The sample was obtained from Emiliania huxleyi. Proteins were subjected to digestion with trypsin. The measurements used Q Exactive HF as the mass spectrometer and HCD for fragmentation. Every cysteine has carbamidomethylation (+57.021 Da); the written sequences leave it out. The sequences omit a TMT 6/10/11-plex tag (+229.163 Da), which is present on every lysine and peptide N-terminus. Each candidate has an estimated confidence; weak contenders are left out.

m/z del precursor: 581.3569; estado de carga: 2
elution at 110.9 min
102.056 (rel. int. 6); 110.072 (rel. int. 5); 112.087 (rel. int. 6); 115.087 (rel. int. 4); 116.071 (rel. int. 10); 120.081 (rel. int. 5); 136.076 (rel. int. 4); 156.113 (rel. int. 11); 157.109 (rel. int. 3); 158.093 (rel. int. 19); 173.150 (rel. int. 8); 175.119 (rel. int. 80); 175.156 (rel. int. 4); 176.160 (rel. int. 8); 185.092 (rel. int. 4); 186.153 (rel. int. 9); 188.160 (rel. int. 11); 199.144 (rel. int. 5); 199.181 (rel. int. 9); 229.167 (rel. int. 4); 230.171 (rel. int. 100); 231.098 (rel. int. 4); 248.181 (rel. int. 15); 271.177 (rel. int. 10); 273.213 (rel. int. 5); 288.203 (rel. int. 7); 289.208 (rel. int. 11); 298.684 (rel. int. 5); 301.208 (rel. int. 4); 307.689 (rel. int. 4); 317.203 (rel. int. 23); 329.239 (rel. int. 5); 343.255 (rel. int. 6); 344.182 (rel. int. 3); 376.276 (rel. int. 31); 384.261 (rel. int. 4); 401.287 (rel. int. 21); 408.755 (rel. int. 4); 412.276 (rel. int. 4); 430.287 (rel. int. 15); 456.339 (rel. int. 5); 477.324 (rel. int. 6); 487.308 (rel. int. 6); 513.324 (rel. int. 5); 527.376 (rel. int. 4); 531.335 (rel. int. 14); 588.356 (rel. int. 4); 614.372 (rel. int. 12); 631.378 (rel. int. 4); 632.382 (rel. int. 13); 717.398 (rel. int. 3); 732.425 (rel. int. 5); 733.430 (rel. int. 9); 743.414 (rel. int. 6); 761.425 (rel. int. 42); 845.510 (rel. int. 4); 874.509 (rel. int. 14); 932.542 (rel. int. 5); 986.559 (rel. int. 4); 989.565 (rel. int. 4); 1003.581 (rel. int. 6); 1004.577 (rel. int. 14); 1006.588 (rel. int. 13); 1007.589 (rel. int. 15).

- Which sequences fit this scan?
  {"SLTTELIR": "99%"}

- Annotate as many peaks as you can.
  175.12 → y1
288.20 → y2
401.29 → y3
631.38 → y5
732.43 → y6
845.51 → y7
317.20 → b1
430.29 → b2
531.34 → b3
632.38 → b4
761.43 → b5
874.51 → b6
157.11 → y1-H2O
158.09 → y1-NH3
271.18 → y2-NH3
384.26 → y3-NH3
412.28 → b2-H2O
513.32 → b3-H2O
614.37 → b4-H2O
743.41 → b5-H2O
289.21 → a1
733.43 → a5
231.10 → internal TE
344.18 → internal TEL
102.06 → E immonium
112.09 → R-NH3 immonium
230.17 → cleaved tag

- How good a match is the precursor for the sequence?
  The theoretical value, m/z 581.3557, yields a relative error of +2.1 ppm.

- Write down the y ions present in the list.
  y1, y2, y3, y5, y6 and y7.

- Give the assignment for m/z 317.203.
  The identity of the m/z 317.203 peak is b1: the first residue (S), charge 1+.